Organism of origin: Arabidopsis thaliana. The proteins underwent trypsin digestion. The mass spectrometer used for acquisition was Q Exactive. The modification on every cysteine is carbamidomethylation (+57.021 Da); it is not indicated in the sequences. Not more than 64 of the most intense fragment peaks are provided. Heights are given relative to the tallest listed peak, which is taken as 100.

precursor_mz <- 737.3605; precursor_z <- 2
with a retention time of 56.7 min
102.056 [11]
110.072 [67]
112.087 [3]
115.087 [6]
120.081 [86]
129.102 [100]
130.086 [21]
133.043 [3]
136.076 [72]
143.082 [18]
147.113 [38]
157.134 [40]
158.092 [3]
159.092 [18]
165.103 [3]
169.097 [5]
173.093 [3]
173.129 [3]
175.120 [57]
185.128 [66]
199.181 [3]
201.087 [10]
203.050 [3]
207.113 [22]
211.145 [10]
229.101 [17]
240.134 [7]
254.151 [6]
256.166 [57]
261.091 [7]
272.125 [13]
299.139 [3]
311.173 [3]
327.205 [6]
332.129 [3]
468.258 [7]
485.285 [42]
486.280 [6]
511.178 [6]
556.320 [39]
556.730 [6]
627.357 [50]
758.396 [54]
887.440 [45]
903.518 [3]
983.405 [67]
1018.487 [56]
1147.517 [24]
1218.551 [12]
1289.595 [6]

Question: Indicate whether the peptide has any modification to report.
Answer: Modifications to report: none.

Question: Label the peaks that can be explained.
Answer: 175.12 y1 +R, 485.29 y5, 556.32 y6 +A, 627.36 y7 +A, 758.40 y8 +M, 887.44 y9 +E, 1018.49 y10 +M, 1147.52 y11 +E, 1218.55 y12 +A, 1289.60 y13 +A, 185.13 b2 +AL, 256.17 b3 +A, 327.21 b4 +A, 158.09 y1-NH3, 468.26 y5-NH3, 157.13 a2, 115.09 internal AA-CO, 143.08 internal AA, 169.10 internal AP, 173.09 internal AE-CO, 201.09 internal AE, 240.13 internal AAP, 261.09 internal EM, 272.13 internal AAE, 311.17 internal AAPA, 332.13 internal AEM, 102.06 imm E, 112.09 imm R-NH3

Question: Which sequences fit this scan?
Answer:
1. ALAAEMEMAAPAAAR, high

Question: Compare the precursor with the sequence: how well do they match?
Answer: Calc. m/z 737.3631, error -3.5 ppm.

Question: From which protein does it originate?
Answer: Uncharacterized protein (AN1_LOCUS10383, A0A654F1J3), residues 567 to 581; number of other genes with the same peptide: 1.

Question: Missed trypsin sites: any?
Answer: No, none.

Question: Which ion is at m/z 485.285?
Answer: The signal at m/z 485.285 is annotated y5: the last 5 residues (PAAAR), charge 1+.